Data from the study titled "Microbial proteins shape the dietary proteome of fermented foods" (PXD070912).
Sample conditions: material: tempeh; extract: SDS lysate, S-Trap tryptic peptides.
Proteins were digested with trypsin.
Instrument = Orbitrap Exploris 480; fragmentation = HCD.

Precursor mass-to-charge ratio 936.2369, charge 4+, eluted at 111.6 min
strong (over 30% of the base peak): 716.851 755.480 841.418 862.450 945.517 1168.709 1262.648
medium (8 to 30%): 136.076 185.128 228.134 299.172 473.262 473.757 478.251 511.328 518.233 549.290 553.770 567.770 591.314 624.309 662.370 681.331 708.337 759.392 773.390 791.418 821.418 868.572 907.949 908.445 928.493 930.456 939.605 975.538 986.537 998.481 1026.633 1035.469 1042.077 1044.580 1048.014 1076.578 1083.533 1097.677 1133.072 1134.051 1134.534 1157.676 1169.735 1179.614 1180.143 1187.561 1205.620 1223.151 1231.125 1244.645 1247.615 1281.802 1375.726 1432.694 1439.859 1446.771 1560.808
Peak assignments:
| m/z | ion |
|---|---|
| 945.52 | y9 |
| 473.26 | y9^2 |
| 1044.58 | y10 |
| 928.49 | y9-NH3 |
| 1157.68 | y11 |
| 185.13 | b2 |
| 511.33 | b5 |
ID: ALVQVVNC(cam)N(deam)GERVFDGELQEGGVLIVPQNFAVAAK (confidence 0.30) / ALVQVVN(deam)C(cam)NGERVFDGELQEGGVLIVPQNFAVAAK (confidence 0.05)
Positional isomers that this scan does not fully resolve.
Precursor neutral mass: 3740.918 Da